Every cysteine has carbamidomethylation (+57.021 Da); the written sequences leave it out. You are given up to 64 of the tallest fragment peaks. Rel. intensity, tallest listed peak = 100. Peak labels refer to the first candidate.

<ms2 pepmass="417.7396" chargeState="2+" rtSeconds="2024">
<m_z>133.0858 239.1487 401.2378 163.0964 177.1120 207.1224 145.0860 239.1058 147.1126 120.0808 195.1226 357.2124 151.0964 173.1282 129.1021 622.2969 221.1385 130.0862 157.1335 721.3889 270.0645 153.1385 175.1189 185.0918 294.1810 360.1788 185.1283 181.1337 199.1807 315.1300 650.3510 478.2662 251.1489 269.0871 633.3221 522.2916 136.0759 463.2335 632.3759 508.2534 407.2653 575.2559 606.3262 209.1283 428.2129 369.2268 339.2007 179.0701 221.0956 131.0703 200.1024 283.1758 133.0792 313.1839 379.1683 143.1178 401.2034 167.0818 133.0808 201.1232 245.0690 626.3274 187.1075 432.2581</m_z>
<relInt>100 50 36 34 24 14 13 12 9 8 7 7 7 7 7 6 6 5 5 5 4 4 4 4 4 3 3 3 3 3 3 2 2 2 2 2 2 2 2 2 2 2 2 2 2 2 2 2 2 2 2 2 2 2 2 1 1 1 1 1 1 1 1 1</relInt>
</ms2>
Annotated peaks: 147.1126: y1+ +K, 294.1810: y2+ +F, 407.2653: y3+ +I, 522.2916: y4+ +D, 650.3510: y5+ +Q, 721.3889: y6+ +A, 185.1283: b2+ +LA, 313.1839: b3+ +Q, 428.2129: b4+ +D, 129.1021: y1-H2O+, 130.0862: y1-NH3+, 633.3221: y5-NH3+, 157.1335: a2+, 120.0808: Imm-F
Potential peptides:
#1 LAQDIFK: high
Monoisotopic mass: 833.4647 Da
Intensity explained: 12%
Protein: Importin-9 (IPO9, Q96P70)
Species: Homo sapiens
Precursor neutral mass: 833.465 Da
Specificity: one end was not made by the enzyme
Stretches of unproven order: none

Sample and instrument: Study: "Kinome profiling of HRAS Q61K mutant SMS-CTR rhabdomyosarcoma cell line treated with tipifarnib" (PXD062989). The sample material stems from Homo sapiens. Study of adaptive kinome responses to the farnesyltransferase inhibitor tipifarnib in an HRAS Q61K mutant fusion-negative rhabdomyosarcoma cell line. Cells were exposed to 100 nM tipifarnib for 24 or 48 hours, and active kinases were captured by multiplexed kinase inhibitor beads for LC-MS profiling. Sample conditions: strain: SMS-CTR; material: rhabdomyosarcoma cell line; genotype: HRAS Q61K mutant; extract: multiplexed kinase inhibitor bead enrichment. Protease for the digest: trypsin. The instrument in this experiment was Q Exactive HF; ions were fragmented by HCD.